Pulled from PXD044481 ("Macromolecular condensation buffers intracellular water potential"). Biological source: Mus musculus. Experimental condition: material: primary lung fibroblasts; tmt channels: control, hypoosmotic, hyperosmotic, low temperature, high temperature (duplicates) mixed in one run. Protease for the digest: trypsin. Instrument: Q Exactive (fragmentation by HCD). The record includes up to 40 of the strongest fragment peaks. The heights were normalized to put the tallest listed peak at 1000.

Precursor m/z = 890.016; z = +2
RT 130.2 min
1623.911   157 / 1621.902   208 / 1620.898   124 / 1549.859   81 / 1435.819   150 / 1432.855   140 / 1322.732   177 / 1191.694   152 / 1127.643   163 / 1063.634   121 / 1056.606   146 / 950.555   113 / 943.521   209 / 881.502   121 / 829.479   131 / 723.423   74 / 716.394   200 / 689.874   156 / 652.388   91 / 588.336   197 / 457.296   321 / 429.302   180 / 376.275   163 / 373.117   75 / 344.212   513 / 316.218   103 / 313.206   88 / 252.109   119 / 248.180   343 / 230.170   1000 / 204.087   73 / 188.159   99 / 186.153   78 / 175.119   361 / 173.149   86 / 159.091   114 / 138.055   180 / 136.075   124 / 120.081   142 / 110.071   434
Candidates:
1) [TMT6plex]-NLMQLNLAHNILR	secure, 99%
Theoretical neutral mass: 1778.0188 Da | Cleavages seen: 10 of 12 | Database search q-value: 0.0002 | Source protein: Prolargin (Prelp, Q9JK53) | Residues: 218-230 | Species: Mus musculus | Precursor neutral mass: 1778.017 Da
Ions assigned: 110.071 [imm(H)]; 175.119 [y1]; 230.170 [tag ion]; 252.109 [internal HN]; 316.218 [a1]; 344.212 [b1]; 429.302 [a2]; 457.296 [b2]; 588.336 [b3]; 652.388 [y5]; 689.874 [b10++]; 716.394 [b4]; 723.423 [y6]; 829.479 [b5]; 881.502 [parent-NH3++]; 943.521 [b6]; 950.555 [y8]; 1056.606 [b7]; 1063.634 [y9]; 1127.643 [b8]; 1191.694 [y10]; 1322.732 [y11]; 1435.819 [y12]